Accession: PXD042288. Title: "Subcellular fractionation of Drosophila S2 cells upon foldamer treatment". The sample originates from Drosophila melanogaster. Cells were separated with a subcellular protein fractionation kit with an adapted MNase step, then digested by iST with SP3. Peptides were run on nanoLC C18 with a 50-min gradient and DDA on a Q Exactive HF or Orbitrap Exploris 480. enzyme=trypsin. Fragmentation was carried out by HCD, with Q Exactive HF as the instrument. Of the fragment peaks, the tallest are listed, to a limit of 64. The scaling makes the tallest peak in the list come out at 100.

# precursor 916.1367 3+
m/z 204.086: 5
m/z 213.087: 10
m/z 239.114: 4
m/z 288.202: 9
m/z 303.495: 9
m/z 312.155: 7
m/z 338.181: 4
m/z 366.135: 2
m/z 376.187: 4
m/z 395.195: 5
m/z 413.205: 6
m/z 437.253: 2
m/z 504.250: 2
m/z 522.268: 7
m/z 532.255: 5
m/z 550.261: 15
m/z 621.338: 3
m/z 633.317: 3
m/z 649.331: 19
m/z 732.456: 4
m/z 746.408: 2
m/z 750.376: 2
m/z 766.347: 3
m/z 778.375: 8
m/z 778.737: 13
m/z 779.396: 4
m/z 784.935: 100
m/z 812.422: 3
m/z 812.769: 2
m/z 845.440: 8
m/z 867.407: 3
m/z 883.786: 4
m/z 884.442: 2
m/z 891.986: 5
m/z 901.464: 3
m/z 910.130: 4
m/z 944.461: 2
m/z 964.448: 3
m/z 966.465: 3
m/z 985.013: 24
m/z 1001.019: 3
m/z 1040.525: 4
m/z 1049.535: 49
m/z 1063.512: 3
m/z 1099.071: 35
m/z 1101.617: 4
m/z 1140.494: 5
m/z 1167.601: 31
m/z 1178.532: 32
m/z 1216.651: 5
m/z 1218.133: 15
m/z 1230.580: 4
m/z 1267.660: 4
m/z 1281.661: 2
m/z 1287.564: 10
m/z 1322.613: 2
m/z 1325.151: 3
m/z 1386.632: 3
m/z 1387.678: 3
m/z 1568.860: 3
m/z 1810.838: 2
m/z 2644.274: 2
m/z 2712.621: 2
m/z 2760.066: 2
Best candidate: PDVTHVEGEVDPVRDLEIISEELR [secure]
Mods: none | Elemental formula: C118H192N32O43 | Calculated mass: 2745.3821 Da | Precursor error: +2.2 ppm | Backbone bonds with an ion: 16 of 23 | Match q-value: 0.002 | Precursor neutral mass: 2745.388 Da | Specificity: one end was not made by the enzyme | Residues the ladder does not order: G8-E9, P12-R14, L16-E17, S20-E22, L23-R24
Assigned peaks: y13^2+ 784.935, y18^2+ 1049.535, y19^2+ 1099.071, b11 1178.532, y20^2+ 1167.601, y17^2+ 985.013, b6 649.331, y21^2+ 1218.133, b5 550.261, b2 213.087, y2 288.202, b7 778.375, y22^3+ 845.440, a5 522.268, b3 312.155, b4 413.205, y15^2+ 891.986, y10 1216.651, b4-H2O 395.195, b10^2+ 532.255, internal-VTH 338.181, y22^2+ 1267.660, y18-H2O^2+ 1040.525, precursor-H2O^3+ 910.130, y23^3+ 883.786, internal-TH 239.114, y9 1101.617, y21^3+ 812.422, y13 1568.860, y23^2+ 1325.151, b10 1063.512, b9 964.448, y5 633.317, a6 621.338, b17^2+ 944.461, y6 746.408, a7 750.376, internal-VTHV 437.253